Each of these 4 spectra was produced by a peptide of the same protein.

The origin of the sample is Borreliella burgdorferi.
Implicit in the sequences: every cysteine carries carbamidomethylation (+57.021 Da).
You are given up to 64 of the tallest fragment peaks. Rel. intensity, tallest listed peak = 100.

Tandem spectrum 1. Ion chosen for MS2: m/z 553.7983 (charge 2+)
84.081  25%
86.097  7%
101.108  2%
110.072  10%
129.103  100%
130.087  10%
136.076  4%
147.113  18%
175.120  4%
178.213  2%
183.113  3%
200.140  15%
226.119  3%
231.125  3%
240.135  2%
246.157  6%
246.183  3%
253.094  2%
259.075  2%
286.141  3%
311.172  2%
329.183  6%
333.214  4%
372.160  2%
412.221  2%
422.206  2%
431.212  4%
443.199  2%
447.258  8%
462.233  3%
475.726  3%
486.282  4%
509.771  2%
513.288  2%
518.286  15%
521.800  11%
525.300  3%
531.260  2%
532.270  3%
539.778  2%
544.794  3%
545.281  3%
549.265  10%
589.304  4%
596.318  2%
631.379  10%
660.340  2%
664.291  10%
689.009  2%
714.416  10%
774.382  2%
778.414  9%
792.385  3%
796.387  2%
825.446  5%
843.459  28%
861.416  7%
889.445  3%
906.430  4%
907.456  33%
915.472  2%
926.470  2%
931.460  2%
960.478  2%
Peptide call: AKEM[+15.9949]LANSVK - 0.99
Explained peaks:
84.081  25% Imm-K-NH3
86.097  7% Imm-L/I
101.108  2% Imm-K
110.072  10% ?
129.103  100% y1-H2O
130.087  10% y1-NH3
136.076  4% ?
147.113  18% y1
175.120  4% ?
178.213  2% ?
183.113  3% b2-NH3
200.140  15% b2
226.119  3% ?
231.125  3% ?
240.135  2% ?
246.157  6% ?
246.183  3% y2
253.094  2% ?
259.075  2% ?
286.141  3% ?
311.172  2% b3-H2O
329.183  6% b3
333.214  4% y3
372.160  2% ?
412.221  2% b4-CH4SO
422.206  2% b8-H2O++
431.212  4% b8++
443.199  2% ?
447.258  8% y4
462.233  3% ?
475.726  3% ?
486.282  4% ?
509.771  2% y9-NH3++
513.288  2% ?
518.286  15% ?
521.800  11% precursor-CH4SO++
525.300  3% b5-CH4SO
531.260  2% ?
532.270  3% ?
539.778  2% ?
544.794  3% precursor-H2O++
545.281  3% precursor-NH3++
549.265  10% ?
589.304  4% b5
596.318  2% ?
631.379  10% y6
660.340  2% b6
664.291  10% ?
689.009  2% ?
714.416  10% y7-CH4SO
774.382  2% b7
778.414  9% y7
792.385  3% ?
796.387  2% ?
825.446  5% ?
843.459  28% y8-CH4SO
861.416  7% b8
889.445  3% y8-H2O
906.430  4% ?
907.456  33% y8
915.472  2% ?
926.470  2% ?
931.460  2% ?
960.478  2% b9

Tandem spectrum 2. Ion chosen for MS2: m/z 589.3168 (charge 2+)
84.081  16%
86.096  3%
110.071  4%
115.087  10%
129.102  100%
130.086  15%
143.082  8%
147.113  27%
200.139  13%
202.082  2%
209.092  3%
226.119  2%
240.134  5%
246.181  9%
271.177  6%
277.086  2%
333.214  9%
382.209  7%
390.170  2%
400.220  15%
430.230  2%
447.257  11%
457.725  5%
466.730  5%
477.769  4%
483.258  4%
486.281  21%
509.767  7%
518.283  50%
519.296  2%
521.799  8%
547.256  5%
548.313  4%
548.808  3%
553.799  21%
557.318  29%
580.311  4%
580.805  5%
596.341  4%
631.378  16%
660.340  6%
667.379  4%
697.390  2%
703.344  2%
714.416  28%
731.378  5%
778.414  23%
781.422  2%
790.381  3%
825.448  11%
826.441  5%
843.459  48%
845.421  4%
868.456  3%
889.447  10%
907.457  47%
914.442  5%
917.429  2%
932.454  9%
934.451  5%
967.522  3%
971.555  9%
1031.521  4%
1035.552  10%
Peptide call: AAKEM[+15.9949]LANSVK - 0.99
Explained peaks:
84.081  16% Imm-K-NH3
86.096  3% Imm-L/I
110.071  4% ?
115.087  10% a2
129.102  100% y1-H2O
130.086  15% y1-NH3
143.082  8% b2
147.113  27% y1
200.139  13% int AK
202.082  2% int NS
209.092  3% ?
226.119  2% ?
240.134  5% ?
246.181  9% y2
271.177  6% b3
277.086  2% int EM[+15.9949]
333.214  9% y3
382.209  7% b4-H2O
390.170  2% int EM[+15.9949]L
400.220  15% b4
430.230  2% y4-NH3
447.257  11% y4
457.725  5% b9-H2O++
466.730  5% b9++
477.769  4% ?
483.258  4% b5-CH4SO
486.281  21% ?
509.767  7% y9-NH3++
518.283  50% ?
519.296  2% ?
521.799  8% y10-CH4SO++
547.256  5% b5
548.313  4% ?
548.808  3% ?
553.799  21% y10++
557.318  29% precursor-CH4SO++
580.311  4% precursor-H2O++
580.805  5% precursor-NH3++
596.341  4% b6-CH4SO
631.378  16% y6
660.340  6% b6
667.379  4% b7-CH4SO
697.390  2% ?
703.344  2% ?
714.416  28% y7-CH4SO
731.378  5% b7
778.414  23% y7
781.422  2% b8-CH4SO
790.381  3% ?
825.448  11% ?
826.441  5% ?
843.459  48% y8-CH4SO
845.421  4% b8
868.456  3% b9-CH4SO
889.447  10% y8-H2O
907.457  47% y8
914.442  5% b9-H2O
917.429  2% ?
932.454  9% b9
934.451  5% ?
967.522  3% b10-CH4SO
971.555  9% y9-CH4SO
1031.521  4% b10
1035.552  10% y9

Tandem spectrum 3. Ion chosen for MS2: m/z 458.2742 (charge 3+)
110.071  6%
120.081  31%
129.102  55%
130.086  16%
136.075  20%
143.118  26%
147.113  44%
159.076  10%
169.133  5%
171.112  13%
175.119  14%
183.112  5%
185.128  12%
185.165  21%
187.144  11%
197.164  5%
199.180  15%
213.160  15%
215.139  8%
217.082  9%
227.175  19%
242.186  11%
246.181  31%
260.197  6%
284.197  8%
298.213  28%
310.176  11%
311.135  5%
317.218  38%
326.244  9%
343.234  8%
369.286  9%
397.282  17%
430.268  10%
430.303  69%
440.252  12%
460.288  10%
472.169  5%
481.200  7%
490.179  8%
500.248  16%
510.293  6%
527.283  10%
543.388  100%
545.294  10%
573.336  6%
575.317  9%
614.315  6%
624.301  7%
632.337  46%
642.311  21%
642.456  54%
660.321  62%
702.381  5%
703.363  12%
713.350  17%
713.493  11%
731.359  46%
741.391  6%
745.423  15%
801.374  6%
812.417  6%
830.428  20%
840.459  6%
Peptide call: KITDSN[+0.9840]AVLLAVK - 0.99
Explained peaks:
110.071  6% ?
120.081  31% ?
129.102  55% y1-H2O
130.086  16% y1-NH3
136.075  20% ?
143.118  26% int AV-CO
147.113  44% y1
159.076  10% ?
169.133  5% ?
171.112  13% int AV
175.119  14% ?
183.112  5% ?
185.128  12% int LA
185.165  21% int VL-CO
187.144  11% int IT-CO
197.164  5% ?
199.180  15% int LL-CO
213.160  15% int VL
215.139  8% int IT
217.082  9% int TD
227.175  19% int LL
242.186  11% b2
246.181  31% y2
260.197  6% ?
284.197  8% int AVL
298.213  28% int LLA
310.176  11% ?
311.135  5% ?
317.218  38% y3
326.244  9% int VLL
343.234  8% b3
369.286  9% ?
397.282  17% int AVLL
430.268  10% ?
430.303  69% y4
440.252  12% b4-H2O
460.288  10% ?
472.169  5% ?
481.200  7% ?
490.179  8% ?
500.248  16% ?
510.293  6% ?
527.283  10% b5-H2O
543.388  100% y5
545.294  10% b5
573.336  6% ?
575.317  9% ?
614.315  6% ?
624.301  7% ?
632.337  46% ?
642.311  21% b6-H2O
642.456  54% y6
660.321  62% b6
702.381  5% ?
703.363  12% a7
713.350  17% b7-H2O
713.493  11% y7
731.359  46% b7
741.391  6% ?
745.423  15% ?
801.374  6% ?
812.417  6% b8-H2O
830.428  20% b8
840.459  6% ?

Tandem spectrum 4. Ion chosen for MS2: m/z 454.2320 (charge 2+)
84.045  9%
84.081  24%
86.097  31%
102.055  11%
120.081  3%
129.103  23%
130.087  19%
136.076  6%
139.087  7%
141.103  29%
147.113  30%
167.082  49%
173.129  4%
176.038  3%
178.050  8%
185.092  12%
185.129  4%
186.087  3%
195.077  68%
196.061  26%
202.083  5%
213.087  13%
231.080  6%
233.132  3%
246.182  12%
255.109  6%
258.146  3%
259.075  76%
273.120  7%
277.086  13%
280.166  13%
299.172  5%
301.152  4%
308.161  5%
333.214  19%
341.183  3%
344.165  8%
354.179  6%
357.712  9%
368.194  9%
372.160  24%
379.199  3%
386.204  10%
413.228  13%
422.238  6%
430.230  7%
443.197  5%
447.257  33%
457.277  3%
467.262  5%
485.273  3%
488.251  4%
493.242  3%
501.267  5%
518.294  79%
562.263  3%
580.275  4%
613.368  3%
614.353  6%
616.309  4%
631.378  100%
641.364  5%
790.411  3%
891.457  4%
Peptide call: EM[+15.9949]LANSVK - 0.99
Explained peaks:
84.045  9% Imm-E-H2O
84.081  24% Imm-K-NH3
86.097  31% Imm-L/I
102.055  11% a1
120.081  3% ?
129.103  23% y1-H2O
130.087  19% y1-NH3
136.076  6% ?
139.087  7% ?
141.103  29% ?
147.113  30% y1
167.082  49% ?
173.129  4% ?
176.038  3% ?
178.050  8% ?
185.092  12% ?
185.129  4% int LA
186.087  3% int AN
195.077  68% ?
196.061  26% ?
202.083  5% int NS
213.087  13% b2-CH4SO
231.080  6% ?
233.132  3% ?
246.182  12% y2
255.109  6% int ANS-H2O
258.146  3% ?
259.075  76% b2-H2O
273.120  7% int ANS
277.086  13% b2
280.166  13% ?
299.172  5% int LAN
301.152  4% int NSV
308.161  5% ?
333.214  19% y3
341.183  3% ?
344.165  8% ?
354.179  6% ?
357.712  9% ?
368.194  9% ?
372.160  24% b3-H2O
379.199  3% ?
386.204  10% int LANS
413.228  13% ?
422.238  6% precursor-CH4SO++
430.230  7% y4-NH3
443.197  5% b4-H2O
447.257  33% y4
457.277  3% ?
467.262  5% ?
485.273  3% ?
488.251  4% ?
493.242  3% ?
501.267  5% y5-NH3
518.294  79% y5
562.263  3% ?
580.275  4% ?
613.368  3% y6-H2O
614.353  6% y6-NH3
616.309  4% ?
631.378  100% y6
641.364  5% ?
790.411  3% ?
891.457  4% ?

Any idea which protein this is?
Outer surface protein C (ospC, Q44977).

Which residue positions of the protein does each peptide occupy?
KITDSNAVLLAVK (48-60), AAKEMLANSVK (187-197), AKEMLANSVK (188-197), EMLANSVK (190-197).

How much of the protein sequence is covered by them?
The protein has 211 residues and they cover 24 of them (11%).